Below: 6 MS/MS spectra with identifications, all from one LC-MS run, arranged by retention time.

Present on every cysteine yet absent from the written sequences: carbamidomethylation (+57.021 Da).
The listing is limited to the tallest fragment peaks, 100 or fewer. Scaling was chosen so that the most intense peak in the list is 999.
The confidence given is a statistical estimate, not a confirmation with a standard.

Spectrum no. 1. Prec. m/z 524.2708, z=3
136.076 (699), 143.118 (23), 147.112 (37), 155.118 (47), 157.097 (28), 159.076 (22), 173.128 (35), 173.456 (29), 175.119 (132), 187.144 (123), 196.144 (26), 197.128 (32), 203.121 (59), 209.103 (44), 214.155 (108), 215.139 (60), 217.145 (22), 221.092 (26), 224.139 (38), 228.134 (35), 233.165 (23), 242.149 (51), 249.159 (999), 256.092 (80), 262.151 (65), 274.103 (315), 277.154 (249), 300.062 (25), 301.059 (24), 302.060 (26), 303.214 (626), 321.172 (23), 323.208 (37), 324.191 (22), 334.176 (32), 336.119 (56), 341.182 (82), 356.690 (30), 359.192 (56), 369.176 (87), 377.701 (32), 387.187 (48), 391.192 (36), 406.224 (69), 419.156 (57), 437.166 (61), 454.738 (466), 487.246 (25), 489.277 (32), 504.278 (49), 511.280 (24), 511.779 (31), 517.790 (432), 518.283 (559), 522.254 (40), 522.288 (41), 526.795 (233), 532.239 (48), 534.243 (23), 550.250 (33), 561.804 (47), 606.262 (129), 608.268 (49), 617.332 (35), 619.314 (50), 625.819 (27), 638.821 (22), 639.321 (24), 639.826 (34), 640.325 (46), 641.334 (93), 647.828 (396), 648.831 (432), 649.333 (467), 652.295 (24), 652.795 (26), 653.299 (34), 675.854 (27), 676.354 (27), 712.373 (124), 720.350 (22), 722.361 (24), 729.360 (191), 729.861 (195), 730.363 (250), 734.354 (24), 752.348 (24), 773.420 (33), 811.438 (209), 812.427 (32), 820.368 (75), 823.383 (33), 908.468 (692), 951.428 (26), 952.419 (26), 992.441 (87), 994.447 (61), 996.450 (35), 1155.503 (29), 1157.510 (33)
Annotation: 175.119 -> y1; 303.214 -> y2; 489.277 -> y4; 617.332 -> y5; 377.701 -> y6++; 908.468 -> y8; 454.738 -> y8++; 511.280 -> y9++; 561.804 -> y10++; 619.314 -> y11++; 647.828 -> y12++; 729.360 -> y13++; 277.154 -> b2; 334.176 -> b3; 550.250 -> b5; 638.821 -> y12-H2O++; 639.321 -> y12-NH3++; 720.350 -> y13-H2O++; 532.239 -> b5-H2O; 249.159 -> a2; 522.254 -> a5; 187.144 -> int(TI-CO); 197.128 -> int(TI-H2O); 215.139 -> int(TI); 221.092 -> int(YG); 256.092 -> int(GDT-H2O); 274.103 -> int(GDT); 336.119 -> int(YGD); 387.187 -> int(GDTI); 437.166 -> int(YGDT); 606.262 -> int(PGHQAD); 136.076 -> Y immonium; 511.779 -> y9++ isotope; 639.826 -> y12-NH3++ isotope; 640.325 -> y12-NH3++ 2nd isotope; 729.861 -> y13++ isotope; 730.363 -> y13++ 2nd isotope
Proposed peptides: {"IYGDTIPGHQADKR": 0.99}
Monoisotopic mass: 1569.7900 Da | Protein: Succinate-semialdehyde dehydrogenase [NADP(+)] GabD (gabD, P25526) | Position in protein: 126-139 | Protein's organism: Escherichia coli

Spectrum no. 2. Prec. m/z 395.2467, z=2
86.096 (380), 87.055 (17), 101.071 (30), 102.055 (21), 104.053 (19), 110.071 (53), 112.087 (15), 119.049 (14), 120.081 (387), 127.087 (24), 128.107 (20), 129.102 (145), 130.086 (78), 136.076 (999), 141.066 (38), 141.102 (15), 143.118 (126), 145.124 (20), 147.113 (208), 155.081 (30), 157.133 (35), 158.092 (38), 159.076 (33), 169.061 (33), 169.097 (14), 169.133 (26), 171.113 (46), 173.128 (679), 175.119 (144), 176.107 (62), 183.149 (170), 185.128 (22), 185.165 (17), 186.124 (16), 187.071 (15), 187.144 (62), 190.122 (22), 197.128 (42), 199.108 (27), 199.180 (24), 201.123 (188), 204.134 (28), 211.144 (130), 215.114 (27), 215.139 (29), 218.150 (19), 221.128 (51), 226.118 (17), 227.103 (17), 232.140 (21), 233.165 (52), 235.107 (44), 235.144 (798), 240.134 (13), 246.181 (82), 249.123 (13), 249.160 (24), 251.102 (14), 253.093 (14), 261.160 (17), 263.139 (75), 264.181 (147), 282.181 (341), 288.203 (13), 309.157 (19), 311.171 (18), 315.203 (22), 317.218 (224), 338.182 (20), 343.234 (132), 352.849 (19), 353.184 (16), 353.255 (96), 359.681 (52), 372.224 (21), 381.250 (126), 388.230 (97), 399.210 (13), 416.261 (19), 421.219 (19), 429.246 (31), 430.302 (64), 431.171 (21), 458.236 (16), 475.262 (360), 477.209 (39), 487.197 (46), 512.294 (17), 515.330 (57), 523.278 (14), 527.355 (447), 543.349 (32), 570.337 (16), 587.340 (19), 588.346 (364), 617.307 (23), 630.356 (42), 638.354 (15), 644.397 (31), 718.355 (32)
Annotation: 147.113 -> y1; 246.181 -> y2; 317.218 -> y3; 430.302 -> y4; 527.355 -> y5; 264.181 -> y5++; 263.139 -> b2; 129.102 -> y1-H2O; 130.086 -> y1-NH3; 235.144 -> a2; 282.181 -> int(PIA); 381.250 -> int(VPIA); 86.096 -> L/I immonium; 136.076 -> Y immonium
Proposed peptides: {"YVPIAVK": 0.95}
Monoisotopic mass: 788.4796 Da | Protein: Dihydroorotate dehydrogenase (quinone) (pyrD, P0A7E2) | Position in protein: 211-217 | Protein's organism: Escherichia coli

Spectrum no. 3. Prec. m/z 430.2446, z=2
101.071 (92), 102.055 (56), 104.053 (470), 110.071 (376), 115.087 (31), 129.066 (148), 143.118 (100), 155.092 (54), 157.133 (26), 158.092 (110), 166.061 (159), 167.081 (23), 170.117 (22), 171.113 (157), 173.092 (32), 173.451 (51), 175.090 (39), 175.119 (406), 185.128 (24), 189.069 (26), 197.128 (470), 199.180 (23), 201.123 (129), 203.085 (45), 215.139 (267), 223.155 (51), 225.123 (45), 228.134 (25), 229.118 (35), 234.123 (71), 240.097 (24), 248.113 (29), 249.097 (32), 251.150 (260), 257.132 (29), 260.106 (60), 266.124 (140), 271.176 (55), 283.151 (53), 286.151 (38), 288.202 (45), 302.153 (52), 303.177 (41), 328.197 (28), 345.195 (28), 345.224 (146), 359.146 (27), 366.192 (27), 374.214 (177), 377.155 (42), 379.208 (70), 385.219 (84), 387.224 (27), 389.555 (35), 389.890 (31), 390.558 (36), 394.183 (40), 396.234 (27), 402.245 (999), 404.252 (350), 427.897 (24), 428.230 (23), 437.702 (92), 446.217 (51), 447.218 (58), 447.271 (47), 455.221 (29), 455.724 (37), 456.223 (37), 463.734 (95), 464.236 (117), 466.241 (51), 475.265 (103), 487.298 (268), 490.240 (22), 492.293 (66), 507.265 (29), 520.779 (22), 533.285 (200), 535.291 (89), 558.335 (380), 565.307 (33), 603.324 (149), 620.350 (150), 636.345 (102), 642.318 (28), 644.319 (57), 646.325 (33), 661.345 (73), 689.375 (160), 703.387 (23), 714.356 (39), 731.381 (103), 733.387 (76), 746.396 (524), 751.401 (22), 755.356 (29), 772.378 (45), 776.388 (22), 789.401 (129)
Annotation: 175.119 -> y1; 303.177 -> y2; 374.214 -> y3; 487.298 -> y4; 558.335 -> y5; 689.375 -> y6; 345.195 -> y6++; 746.396 -> y7; 171.113 -> b2; 302.153 -> b3; 158.092 -> y1-NH3; 286.151 -> y2-NH3; 143.118 -> a2; 260.106 -> int(GMA); 101.071 -> Q immonium; 104.053 -> M immonium
Proposed peptides: {"IGMALAQR": 0.99}
Monoisotopic mass: 858.4746 Da | Protein: Glyoxylate/hydroxypyruvate reductase B (tkrA, P58220) | Position in protein: 156-163 | Protein's organism: Escherichia coli

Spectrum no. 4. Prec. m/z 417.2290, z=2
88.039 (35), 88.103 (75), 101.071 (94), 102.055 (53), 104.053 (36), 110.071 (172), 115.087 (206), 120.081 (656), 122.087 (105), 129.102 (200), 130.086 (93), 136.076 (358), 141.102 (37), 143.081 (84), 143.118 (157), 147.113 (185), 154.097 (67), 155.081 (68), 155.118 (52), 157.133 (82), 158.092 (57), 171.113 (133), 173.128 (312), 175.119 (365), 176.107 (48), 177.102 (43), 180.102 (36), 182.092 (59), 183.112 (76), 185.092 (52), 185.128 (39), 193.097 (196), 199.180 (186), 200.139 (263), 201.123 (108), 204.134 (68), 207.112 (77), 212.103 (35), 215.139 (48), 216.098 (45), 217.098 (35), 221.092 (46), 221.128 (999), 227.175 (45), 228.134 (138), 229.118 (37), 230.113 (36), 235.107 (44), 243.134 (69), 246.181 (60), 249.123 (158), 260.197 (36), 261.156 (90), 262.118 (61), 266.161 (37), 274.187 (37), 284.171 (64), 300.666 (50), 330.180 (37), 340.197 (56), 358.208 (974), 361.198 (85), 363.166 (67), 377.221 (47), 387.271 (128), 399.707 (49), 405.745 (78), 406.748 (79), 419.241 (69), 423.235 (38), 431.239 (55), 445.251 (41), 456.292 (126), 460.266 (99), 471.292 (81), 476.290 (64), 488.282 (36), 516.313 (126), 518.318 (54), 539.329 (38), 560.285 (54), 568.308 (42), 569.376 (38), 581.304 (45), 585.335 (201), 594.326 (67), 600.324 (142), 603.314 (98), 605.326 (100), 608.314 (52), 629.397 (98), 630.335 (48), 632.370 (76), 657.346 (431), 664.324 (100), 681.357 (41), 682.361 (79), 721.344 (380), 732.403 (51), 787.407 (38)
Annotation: 147.113 -> y1; 204.134 -> y2; 261.156 -> y3; 358.208 -> y4; 471.292 -> y5; 585.335 -> y6; 732.403 -> y7; 249.123 -> b2; 363.166 -> b3; 129.102 -> y1-H2O; 130.086 -> y1-NH3; 340.197 -> y4-H2O; 568.308 -> y6-NH3; 221.128 -> a2; 212.103 -> int(PGG); 120.081 -> F immonium
Proposed peptides: {"TFNIPGGK": 0.99}
Monoisotopic mass: 832.4443 Da | Protein: Glutamate/gamma-aminobutyrate antiporter (gadC, P58229) | Position in protein: 402-409 | Protein's organism: Escherichia coli
Probable second peptide in the scan: LGGM[Oxidation]VWR [z=2] - 171.113 -> b2; 175.119 -> y1; 228.134 -> b3; 361.198 -> y2; 460.266 -> y3; 664.324 -> y5; 721.344 -> y6

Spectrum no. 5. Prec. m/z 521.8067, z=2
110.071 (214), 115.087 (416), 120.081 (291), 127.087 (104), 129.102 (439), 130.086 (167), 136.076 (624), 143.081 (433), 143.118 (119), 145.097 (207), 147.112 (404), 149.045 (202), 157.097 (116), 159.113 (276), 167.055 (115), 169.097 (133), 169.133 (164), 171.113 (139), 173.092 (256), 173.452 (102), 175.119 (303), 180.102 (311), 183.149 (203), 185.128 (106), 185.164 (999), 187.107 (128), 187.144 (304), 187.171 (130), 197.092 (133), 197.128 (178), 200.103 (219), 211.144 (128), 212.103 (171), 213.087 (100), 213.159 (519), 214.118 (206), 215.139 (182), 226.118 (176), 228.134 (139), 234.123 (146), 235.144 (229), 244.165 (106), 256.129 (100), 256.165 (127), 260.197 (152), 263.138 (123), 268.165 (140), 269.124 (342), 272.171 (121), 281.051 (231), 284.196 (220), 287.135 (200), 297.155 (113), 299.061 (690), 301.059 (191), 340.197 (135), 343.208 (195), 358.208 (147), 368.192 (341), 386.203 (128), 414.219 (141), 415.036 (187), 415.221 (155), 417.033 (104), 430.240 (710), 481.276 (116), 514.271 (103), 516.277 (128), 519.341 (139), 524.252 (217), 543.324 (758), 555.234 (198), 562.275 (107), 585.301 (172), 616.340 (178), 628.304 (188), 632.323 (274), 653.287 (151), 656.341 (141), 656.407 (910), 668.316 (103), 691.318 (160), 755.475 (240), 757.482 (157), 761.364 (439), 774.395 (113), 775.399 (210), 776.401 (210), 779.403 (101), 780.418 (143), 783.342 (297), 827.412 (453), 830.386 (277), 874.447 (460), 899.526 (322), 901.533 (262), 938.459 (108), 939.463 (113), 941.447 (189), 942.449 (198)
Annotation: 175.119 -> y1; 272.171 -> y2; 343.208 -> y3; 430.240 -> y4; 543.324 -> y5; 656.407 -> y6; 755.475 -> y7; 899.526 -> y9; 143.081 -> b2; 200.103 -> b3; 287.135 -> b4; 386.203 -> b5; 269.124 -> b4-H2O; 368.192 -> b5-H2O; 481.276 -> b6-H2O; 115.087 -> a2; 358.208 -> a5; 256.129 -> int(SAP)
Proposed peptides: {"AAGSVLISAPR picked at isotope +1": 0.90}
Monoisotopic mass: 1040.5978 Da

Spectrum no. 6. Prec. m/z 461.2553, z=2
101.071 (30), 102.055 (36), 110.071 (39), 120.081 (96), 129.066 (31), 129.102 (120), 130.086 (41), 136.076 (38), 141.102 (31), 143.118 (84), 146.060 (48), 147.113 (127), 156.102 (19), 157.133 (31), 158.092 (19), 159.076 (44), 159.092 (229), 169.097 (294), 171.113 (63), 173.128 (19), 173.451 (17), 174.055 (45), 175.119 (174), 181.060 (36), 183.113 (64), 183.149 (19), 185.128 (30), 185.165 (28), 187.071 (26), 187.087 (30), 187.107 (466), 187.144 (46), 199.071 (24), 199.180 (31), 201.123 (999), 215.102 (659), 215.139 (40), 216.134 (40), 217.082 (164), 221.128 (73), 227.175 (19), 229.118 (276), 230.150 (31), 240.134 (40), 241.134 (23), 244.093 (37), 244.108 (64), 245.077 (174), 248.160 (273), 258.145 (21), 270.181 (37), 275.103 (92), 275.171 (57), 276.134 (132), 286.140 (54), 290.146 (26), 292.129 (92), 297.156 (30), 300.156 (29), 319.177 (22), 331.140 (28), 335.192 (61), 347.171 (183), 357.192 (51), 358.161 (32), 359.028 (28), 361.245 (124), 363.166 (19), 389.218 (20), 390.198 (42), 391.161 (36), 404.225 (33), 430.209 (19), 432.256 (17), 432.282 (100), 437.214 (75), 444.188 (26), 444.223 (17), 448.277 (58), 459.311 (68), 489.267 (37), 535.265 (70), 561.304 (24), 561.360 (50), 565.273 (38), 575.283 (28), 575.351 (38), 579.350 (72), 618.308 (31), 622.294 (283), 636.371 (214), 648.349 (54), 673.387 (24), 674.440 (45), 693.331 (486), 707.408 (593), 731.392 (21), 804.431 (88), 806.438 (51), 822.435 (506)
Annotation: 147.113 -> y1; 248.160 -> y2; 361.245 -> y3; 432.282 -> y4; 579.350 -> y5; 636.371 -> y6; 707.408 -> y7; 822.435 -> y8; 215.102 -> b2; 286.140 -> b3; 129.102 -> y1-H2O; 130.086 -> y1-NH3; 230.150 -> y2-H2O; 804.431 -> y8-H2O; 187.107 -> a2; 258.145 -> a3; 244.093 -> int(DAG); 276.134 -> int(AGF); 347.171 -> int(AGFA); 389.218 -> int(GFAI); 391.161 -> int(DAGF); 120.081 -> F immonium
Proposed peptides: {"VDAGFAITK": 0.99}
Monoisotopic mass: 920.4967 Da | Protein: Peroxiredoxin OsmC (osmC, P0C0L2) | Position in protein: 89-97 | Protein's organism: Escherichia coli

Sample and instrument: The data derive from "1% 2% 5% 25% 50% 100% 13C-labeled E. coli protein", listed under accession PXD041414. The sample was taken from Escherichia coli. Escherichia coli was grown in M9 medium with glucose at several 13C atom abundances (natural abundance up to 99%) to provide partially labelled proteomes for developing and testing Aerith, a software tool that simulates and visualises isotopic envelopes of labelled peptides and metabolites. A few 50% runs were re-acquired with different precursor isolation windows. Recorded for this sample: material: cells; medium: M9 minimal medium with glucose; extract: TCA-acetone protein extract, FASP tryptic digest; treatment: 13C-glucose labelling; dose: 5% 13C atom abundance. Enzymatic digestion was performed using trypsin. Measured on Orbitrap Fusion (HCD).